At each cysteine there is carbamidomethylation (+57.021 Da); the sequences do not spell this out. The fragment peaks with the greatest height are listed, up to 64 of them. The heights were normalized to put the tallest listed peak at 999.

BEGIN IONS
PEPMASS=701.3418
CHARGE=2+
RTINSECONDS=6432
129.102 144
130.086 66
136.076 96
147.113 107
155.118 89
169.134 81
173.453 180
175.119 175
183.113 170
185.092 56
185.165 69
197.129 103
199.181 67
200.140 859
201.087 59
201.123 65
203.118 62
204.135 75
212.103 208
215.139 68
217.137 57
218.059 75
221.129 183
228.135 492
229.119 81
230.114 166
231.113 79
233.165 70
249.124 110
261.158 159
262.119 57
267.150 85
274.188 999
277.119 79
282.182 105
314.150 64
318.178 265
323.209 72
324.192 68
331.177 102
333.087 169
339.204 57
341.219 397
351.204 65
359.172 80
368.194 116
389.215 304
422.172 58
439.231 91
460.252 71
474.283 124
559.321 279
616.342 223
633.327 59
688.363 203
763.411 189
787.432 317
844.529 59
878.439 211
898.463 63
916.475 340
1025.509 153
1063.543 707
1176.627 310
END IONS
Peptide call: GATFFN(deam)FGGLAGGGK
Estimated probability: 99%
PTMs: deamidation on N6
Chemical formula: C65H92N16O19
Calculated mass: 1400.6725 Da
Precursor mass error: -2.4 ppm
Bonds covered: 11 of 14
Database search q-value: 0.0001
Source protein: Outer membrane protein transport protein, Ompp1/FadL/TodX family (HMPREF0397_0080, D5RA45)
Organism: Fusobacterium nucleatum
Neutral mass: 1400.669 Da
Residues the ladder does not order: G1-T3, G9-L10
Fragment assignments:
internal-GGL	228.135
y5+	389.215
y7+	559.321
y4+	318.178
y8+	616.342
y10+	878.439
b3-H2O+	212.103
y9+	763.411
b3+	230.114
y3+	261.158
y11+	1025.509
y1-H2O+	129.102
y1+	147.113
b4-H2O+	359.172
y2+	204.135
y1-NH3+	130.086
internal-FGG	262.119

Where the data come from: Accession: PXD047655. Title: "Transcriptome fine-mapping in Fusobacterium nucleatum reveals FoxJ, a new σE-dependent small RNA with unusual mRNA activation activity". Organism(s): Fusobacterium nucleatum subsp. nucleatum ATCC 23726. The sample: strain: ATCC 23726; material: cells; genome: NZ_CP028109.1. Proteolysis was carried out with trypsin. MS/MS on Orbitrap Fusion, fragmentation by HCD.